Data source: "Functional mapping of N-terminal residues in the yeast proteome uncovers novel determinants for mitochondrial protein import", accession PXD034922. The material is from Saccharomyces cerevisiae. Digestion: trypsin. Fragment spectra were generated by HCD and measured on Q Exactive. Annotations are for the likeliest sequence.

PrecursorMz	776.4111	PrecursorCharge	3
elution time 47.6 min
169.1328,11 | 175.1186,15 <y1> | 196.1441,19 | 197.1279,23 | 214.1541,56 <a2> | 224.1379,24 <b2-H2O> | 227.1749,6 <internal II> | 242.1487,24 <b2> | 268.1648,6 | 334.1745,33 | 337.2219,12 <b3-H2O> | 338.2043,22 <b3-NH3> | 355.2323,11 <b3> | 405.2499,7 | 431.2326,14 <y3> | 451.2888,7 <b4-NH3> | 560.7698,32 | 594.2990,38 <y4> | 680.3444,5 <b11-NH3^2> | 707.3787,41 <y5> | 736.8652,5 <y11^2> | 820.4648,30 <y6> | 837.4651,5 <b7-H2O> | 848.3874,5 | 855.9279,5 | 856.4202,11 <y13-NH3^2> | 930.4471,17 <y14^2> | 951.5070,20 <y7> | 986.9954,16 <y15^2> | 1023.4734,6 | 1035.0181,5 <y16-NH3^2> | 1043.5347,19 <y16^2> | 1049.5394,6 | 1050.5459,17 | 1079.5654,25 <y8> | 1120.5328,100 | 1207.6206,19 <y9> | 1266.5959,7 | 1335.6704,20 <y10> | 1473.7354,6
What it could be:
1. QIILMQQHQQQMLIYQQR - 0.99
Modified residues: none | Calculated monoisotopic mass: 2326.2038 Da | Precursor mass error: +3.3 ppm | Matched intensity: 62% | Bonds covered: 13 of 17 | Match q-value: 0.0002 | Organism: Saccharomyces cerevisiae | Order not shown by the fragments: Q1-I2, M5-Q7